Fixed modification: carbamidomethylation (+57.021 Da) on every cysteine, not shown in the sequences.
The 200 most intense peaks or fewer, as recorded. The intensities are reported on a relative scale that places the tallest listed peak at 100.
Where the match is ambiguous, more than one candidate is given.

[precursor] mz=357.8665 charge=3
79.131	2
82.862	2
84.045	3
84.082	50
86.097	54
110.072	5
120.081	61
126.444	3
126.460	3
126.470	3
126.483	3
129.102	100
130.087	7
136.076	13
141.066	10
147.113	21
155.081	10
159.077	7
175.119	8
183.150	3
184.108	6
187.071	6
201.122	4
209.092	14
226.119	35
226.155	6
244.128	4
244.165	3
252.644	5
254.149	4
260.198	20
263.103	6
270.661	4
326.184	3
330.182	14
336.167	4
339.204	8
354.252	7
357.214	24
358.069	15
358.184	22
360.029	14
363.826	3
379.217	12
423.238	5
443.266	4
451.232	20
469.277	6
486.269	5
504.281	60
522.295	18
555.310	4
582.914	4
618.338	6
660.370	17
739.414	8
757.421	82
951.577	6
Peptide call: ADKPGVFD(-h2o)LK [0.90]
Error: +1.5 ppm
Share of listed intensity explained: 71%
Fragment assignments:
| m/z | ion |
|---|---|
| 84.082 | immonium K-NH3 |
| 86.097 | immonium L/I |
| 120.081 | immonium F |
| 129.102 | y(1)-H2O |
| 130.087 | y(1)-NH3 |
| 147.113 | y(1) |
| 155.081 | int(PG) |
| 159.077 | a(2) |
| 187.071 | b(2) |
| 226.119 | b(5)-H2O(2+) |
| 226.155 | int(KP) |
| 244.128 | y(4)-NH3(2+) |
| 252.644 | y(4)(2+) |
| 254.149 | int(PGV) |
| 260.198 | y(2) |
| 339.204 | y(3)-H2O |
| 379.217 | y(7)(2+) |
| 443.266 | y(8)(2+) |
| 451.232 | b(5)-H2O |
| 486.269 | y(4)-H2O |
| 504.281 | y(4) |
| 660.370 | y(6) |
| 739.414 | y(7)-H2O |
| 757.421 | y(7) |

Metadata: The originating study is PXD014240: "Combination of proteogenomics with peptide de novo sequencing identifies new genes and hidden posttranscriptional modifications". The sample under study is from Sordaria macrospora. Digestion was done with trypsin.